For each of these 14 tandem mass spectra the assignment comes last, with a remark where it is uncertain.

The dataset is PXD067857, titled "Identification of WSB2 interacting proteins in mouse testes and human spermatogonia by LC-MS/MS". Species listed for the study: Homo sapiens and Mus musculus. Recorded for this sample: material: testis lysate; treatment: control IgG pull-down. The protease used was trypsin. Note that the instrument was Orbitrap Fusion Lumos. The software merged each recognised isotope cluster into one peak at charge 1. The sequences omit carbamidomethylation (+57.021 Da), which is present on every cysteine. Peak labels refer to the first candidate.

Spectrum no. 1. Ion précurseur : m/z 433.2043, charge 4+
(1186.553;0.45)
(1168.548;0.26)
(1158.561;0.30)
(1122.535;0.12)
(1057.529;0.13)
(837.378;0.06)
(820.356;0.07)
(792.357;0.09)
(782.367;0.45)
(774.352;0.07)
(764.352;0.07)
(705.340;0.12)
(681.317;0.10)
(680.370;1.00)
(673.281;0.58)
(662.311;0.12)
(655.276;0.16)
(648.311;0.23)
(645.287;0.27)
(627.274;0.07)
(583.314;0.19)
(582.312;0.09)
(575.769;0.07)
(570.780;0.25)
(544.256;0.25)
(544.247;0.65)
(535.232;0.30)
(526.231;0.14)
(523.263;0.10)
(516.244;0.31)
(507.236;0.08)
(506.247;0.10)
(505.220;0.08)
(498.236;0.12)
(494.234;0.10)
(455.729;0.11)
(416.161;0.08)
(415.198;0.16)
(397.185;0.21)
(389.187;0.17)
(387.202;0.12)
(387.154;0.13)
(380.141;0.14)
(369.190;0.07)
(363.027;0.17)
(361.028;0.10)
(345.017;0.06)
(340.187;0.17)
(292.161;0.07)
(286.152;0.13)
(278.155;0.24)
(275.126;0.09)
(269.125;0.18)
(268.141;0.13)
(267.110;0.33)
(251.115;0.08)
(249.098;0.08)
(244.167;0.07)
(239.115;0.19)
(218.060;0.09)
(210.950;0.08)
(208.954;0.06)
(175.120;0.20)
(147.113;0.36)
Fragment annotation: y1 (147.11); y2 (278.16); y4 (544.26); y5 (681.32); y6 (782.37); y7++ (455.73); y8 (1057.53); b2 (286.15); b3 (415.20); b4 (544.25); b5 (673.28); b6 (820.36); b9 (1186.55); b10++ (662.31); b12++ (792.36); y3-H2O (389.19); y6-H2O (764.35); b2-H2O (268.14); b2-NH3 (269.13); b3-H2O (397.19); b4-H2O (526.23); b5-H2O (655.28); b8-H2O++ (516.24); b9-H2O (1168.55); a3 (387.20); a5 (645.29); a9 (1158.56); int(TH) (239.12); int(HE-H2O) (249.10); int(HE) (267.11); int(HH) (275.13); int(THHE) (505.22)
Best hit: EREEEFKTHHEMK, probability 99%
Order taken from the database: E1-R2

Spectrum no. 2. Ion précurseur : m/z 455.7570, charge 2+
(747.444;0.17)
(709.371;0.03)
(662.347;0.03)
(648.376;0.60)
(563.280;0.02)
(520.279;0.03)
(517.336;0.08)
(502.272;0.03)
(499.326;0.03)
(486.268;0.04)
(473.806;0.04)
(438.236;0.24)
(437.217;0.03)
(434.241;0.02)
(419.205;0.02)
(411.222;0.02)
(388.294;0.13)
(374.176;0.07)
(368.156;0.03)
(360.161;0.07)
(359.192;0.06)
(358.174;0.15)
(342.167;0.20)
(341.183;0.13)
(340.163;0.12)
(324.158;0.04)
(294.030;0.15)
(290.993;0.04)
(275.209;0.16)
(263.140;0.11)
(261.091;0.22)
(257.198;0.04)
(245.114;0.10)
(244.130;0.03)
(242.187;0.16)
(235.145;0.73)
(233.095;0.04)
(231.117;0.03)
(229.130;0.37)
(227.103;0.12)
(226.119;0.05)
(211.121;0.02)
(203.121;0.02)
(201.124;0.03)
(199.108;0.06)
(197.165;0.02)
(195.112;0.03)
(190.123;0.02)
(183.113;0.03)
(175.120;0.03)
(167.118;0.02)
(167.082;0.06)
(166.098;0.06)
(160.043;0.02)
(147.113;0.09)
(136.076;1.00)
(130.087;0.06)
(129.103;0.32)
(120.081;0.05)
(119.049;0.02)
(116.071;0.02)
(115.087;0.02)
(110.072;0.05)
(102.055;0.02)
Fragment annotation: y1 (147.11); y2 (275.21); y3 (388.29); y4 (517.34); y5 (648.38); y6 (747.44); b2 (263.14); y1-H2O (129.10); y1-NH3 (130.09); y2-H2O (257.20); y4-H2O (499.33); a2 (235.15); int(VM-CO) (203.12); int(VM) (231.12); int(ME-CO) (233.10); int(LK) (242.19); int(ME) (261.09); int(VME) (360.16); int(MEL) (374.18); int(MELK) (502.27); immonium E (102.06); immonium Y (136.08)
Best hit: YVMELKK, probability 99%
From protein: Immunoglobulin lambda variable 3 (Iglv3, A0A0B4J1K5)
Order taken from the database: none

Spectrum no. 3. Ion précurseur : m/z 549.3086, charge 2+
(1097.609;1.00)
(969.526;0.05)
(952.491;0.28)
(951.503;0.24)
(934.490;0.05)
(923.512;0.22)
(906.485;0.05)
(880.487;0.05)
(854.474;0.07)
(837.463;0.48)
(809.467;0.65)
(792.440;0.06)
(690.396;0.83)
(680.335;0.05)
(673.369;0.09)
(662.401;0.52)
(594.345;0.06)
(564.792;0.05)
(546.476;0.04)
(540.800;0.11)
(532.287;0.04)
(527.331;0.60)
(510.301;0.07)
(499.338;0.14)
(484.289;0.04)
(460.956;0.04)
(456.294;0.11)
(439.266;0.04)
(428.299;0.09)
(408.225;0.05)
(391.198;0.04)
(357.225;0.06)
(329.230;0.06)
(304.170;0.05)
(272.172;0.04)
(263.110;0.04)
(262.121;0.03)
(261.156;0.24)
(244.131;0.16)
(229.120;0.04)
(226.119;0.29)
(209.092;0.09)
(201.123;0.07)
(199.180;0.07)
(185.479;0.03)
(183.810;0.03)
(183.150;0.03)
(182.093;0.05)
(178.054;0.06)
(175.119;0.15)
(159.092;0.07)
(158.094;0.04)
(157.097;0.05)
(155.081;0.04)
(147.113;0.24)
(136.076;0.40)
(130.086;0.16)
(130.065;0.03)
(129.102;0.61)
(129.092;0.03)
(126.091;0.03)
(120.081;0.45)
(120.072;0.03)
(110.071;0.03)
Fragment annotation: y1 (147.11); y2 (261.16); y3 (408.23); y7 (854.47); b3 (357.23); b4 (456.29); b5 (527.33); b6 (690.40); b7 (837.46); b8 (951.50); y1-H2O (129.10); y1-NH3 (130.09); y2-NH3 (244.13); y3-NH3 (391.20); b4-NH3 (439.27); b5-NH3 (510.30); b6-NH3 (673.37); a3 (329.23); a4 (428.30); a5 (499.34); a6 (662.40); a7 (809.47); a8 (923.51); precursor-NH3++ (540.80); precursor (1097.61); int(SI) (201.12); int(FN) (262.12); immonium F (120.08); immonium Y (136.08)
Best hit: RSIVAYFNK, probability 99%
Order taken from the database: R1-S2

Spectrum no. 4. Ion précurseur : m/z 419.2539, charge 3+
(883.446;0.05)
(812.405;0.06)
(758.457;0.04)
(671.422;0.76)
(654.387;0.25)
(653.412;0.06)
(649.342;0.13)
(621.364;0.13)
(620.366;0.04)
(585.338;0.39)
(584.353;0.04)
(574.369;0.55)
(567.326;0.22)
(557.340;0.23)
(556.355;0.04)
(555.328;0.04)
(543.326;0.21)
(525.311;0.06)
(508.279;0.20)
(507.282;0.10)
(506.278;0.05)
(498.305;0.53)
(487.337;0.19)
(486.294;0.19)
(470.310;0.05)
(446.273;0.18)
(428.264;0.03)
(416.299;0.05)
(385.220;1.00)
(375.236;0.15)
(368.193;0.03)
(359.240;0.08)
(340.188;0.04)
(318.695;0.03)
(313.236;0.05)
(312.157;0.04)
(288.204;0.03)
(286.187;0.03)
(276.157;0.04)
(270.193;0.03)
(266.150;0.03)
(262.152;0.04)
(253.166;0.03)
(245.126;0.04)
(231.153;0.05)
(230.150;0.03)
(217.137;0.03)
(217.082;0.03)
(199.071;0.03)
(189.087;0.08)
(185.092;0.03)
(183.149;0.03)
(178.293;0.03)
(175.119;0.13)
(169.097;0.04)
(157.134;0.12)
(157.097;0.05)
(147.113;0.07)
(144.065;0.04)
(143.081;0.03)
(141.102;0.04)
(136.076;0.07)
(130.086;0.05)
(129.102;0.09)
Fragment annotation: y1 (147.11); y3 (416.30); y4 (487.34); y5 (574.37); y6 (671.42); y7 (758.46); b2 (270.19); b3 (385.22); b4 (498.31); b5 (585.34); b10++ (555.33); y1-H2O (129.10); y1-NH3 (130.09); y2-NH3 (286.19); y4-NH3 (470.31); y5-H2O (556.36); y5-NH3 (557.34); y6-H2O (653.41); b2-NH3 (253.17); b3-NH3 (368.19); b5-H2O (567.33); int(SP-CO) (157.10); int(SP) (185.09); int(SALR) (428.26)
Best hit: RIDISPSALRK, probability 99%
From protein: Bcl-2-associated transcription factor 1 (Bclaf1, Q8K019)
Order taken from the database: R1-I2, L9-R10

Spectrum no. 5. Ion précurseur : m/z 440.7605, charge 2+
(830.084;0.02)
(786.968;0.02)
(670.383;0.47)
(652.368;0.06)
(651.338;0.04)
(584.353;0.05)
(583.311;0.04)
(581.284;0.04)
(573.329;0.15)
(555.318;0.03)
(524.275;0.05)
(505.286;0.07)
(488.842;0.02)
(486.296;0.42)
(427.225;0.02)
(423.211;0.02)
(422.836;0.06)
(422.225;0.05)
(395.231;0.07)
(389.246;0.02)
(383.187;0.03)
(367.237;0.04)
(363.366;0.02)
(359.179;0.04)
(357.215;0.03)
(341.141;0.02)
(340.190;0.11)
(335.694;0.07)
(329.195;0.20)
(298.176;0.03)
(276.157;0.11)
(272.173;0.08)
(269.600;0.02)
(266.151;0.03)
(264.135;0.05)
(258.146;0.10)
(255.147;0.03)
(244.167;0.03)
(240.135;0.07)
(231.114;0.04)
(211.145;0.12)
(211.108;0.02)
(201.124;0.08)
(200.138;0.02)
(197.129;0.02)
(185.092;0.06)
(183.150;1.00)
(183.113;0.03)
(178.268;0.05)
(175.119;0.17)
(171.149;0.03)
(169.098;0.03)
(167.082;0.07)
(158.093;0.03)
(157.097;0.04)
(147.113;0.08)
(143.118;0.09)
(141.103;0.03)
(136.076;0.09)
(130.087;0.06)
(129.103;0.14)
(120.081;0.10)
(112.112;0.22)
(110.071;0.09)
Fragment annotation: y1 (147.11); y2 (244.17); y4 (486.30); b2 (185.09); b3 (298.18); b4 (395.23); y1-H2O (129.10); y1-NH3 (130.09); b2-H2O (167.08); a2 (157.10); a4 (367.24)
Best hit: SPLPLEPK, probability 30%; else PLPESIPK, probability 30%
Different peptides fit this precursor.

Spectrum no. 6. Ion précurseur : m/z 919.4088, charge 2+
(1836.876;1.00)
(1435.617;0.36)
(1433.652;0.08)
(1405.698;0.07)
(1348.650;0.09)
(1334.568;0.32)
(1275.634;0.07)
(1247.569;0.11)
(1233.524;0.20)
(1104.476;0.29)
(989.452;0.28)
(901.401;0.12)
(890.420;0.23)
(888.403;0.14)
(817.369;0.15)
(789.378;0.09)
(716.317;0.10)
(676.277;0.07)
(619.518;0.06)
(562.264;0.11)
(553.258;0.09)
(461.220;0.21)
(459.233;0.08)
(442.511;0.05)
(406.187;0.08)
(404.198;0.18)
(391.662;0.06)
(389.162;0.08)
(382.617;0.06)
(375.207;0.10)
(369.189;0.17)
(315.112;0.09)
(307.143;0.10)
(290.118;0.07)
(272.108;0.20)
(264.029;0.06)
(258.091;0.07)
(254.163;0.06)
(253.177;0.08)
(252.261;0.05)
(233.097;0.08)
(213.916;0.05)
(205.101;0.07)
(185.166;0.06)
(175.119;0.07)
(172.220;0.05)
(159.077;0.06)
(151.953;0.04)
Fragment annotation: no assignments
Best hit: unknown

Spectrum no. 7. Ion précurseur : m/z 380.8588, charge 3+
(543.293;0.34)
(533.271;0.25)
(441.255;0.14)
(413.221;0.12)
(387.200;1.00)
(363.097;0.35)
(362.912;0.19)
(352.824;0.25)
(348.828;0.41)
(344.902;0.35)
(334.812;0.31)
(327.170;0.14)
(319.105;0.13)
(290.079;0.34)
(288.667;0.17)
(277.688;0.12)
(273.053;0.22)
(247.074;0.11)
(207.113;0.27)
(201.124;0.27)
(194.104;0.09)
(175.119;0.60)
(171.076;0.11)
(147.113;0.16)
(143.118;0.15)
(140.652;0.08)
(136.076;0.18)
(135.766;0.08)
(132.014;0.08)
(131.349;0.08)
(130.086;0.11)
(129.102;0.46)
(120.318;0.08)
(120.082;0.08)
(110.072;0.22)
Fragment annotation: no assignments
Best hit: unassigned

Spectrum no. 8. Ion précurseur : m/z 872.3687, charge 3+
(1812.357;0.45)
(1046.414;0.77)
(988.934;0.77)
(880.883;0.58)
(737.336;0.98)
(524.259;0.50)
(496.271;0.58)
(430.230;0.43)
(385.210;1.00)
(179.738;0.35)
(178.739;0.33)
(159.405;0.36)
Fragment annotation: y5++ (385.21); y11++ (737.34); y14++ (880.88); y17++ (1046.41); b4 (524.26); a4 (496.27)
Best hit: [-17.0265]-QKFHDSEGDDTEETEDYRQFR, probability 60%

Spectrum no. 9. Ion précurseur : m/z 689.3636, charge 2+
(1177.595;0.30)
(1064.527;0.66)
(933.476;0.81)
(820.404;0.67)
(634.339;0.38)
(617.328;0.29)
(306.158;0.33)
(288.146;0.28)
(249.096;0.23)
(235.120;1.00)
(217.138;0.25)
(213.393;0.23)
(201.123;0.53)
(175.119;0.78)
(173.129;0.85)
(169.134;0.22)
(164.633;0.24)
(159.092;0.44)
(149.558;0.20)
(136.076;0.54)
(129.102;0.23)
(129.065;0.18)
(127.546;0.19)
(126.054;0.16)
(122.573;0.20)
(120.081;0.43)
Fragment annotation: y1 (175.12); y5 (634.34); y7 (820.40); y8 (933.48); y9 (1064.53); y10 (1177.60); b2 (201.12); a2 (173.13)
Best hit: TVLMLADQMISR, probability 95%
Order taken from the database: T1-V2, A6-D7, Q8-S11

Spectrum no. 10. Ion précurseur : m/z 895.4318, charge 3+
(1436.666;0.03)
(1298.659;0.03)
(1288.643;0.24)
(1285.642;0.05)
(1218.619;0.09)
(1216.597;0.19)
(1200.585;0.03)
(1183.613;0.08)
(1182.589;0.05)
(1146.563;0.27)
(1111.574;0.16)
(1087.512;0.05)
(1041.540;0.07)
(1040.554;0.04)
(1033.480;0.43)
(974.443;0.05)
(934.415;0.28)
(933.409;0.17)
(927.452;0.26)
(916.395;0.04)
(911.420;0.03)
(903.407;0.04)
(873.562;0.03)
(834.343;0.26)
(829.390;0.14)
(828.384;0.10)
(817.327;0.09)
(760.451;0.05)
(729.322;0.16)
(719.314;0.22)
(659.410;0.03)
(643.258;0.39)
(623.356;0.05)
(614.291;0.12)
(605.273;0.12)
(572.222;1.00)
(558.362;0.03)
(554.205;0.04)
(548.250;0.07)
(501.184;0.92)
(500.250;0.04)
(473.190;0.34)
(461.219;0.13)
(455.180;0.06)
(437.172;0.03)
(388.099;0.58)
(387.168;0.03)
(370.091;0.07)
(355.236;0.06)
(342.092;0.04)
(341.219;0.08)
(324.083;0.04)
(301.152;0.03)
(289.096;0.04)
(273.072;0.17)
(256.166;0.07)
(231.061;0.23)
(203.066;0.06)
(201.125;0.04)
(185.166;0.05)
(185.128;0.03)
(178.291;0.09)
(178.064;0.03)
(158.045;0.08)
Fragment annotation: no assignments
Best hit: no confident match

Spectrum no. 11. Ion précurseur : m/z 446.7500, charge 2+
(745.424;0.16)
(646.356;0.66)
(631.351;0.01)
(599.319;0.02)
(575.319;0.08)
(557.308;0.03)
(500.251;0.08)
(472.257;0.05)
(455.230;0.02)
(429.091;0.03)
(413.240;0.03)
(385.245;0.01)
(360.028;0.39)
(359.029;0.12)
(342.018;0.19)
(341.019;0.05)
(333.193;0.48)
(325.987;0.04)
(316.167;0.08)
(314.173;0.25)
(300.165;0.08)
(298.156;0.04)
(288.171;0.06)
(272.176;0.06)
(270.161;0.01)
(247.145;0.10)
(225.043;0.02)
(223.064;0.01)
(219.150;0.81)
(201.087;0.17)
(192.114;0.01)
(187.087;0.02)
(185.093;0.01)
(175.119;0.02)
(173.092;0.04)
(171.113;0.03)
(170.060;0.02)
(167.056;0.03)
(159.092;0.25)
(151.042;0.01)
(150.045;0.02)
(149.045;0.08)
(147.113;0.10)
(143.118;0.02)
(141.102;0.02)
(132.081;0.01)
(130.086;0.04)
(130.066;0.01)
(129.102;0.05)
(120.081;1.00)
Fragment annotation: y1 (147.11); y2 (333.19); y4 (575.32); y5 (646.36); y6 (745.42); b2 (247.15); y1-H2O (129.10); y1-NH3 (130.09); y2-NH3 (316.17); y4-H2O (557.31); a2 (219.15); int(VA-CO) (143.12); int(VA) (171.11); int(AE-CO) (173.09); int(AE) (201.09); int(AEL) (314.17); int(VAEL) (413.24); int(AELW) (500.25); immonium F (120.08); immonium W (159.09)
Best hit: FVAELWK, probability 80%

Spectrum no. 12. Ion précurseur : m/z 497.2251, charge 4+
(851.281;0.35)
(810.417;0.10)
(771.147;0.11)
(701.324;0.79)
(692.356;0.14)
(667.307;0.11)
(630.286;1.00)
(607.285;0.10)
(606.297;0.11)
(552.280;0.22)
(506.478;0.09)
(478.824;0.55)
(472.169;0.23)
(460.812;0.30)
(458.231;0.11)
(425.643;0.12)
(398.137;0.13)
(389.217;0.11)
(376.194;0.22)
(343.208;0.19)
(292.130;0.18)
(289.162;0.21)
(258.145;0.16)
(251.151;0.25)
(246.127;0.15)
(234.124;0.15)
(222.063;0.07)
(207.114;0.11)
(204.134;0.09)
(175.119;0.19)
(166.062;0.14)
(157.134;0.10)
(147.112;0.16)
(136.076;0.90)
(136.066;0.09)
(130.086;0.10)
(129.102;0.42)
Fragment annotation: no assignments
Best hit: unidentified

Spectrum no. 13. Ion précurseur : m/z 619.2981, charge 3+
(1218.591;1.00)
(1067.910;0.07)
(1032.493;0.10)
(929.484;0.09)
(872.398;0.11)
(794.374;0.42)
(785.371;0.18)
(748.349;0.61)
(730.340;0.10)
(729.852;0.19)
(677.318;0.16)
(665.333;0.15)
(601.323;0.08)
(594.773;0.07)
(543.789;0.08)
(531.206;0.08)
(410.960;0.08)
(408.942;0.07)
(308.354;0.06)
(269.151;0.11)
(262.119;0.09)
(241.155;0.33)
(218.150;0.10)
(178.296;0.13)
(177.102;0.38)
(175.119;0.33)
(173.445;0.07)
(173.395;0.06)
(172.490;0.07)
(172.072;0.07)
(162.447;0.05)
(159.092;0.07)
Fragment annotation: no assignments
Best hit: no confident match

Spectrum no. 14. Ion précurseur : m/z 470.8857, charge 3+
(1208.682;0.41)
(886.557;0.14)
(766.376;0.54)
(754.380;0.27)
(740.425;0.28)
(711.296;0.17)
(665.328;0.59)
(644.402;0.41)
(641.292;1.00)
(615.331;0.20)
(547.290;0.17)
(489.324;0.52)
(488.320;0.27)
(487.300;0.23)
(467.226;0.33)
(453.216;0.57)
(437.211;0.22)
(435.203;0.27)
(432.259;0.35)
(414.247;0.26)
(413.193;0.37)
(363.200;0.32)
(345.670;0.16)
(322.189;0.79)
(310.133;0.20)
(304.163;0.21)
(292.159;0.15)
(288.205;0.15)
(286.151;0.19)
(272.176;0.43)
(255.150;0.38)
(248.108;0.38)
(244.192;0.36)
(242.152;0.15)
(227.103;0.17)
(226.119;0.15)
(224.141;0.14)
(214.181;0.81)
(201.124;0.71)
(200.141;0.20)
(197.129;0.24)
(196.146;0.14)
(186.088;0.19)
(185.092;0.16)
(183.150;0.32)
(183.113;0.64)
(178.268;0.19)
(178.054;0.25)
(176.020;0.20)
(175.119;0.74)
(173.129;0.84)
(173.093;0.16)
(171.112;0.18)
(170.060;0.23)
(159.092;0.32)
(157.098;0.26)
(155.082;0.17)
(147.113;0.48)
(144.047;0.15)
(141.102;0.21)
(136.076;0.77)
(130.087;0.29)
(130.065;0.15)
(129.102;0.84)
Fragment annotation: no assignments
Best hit: not identified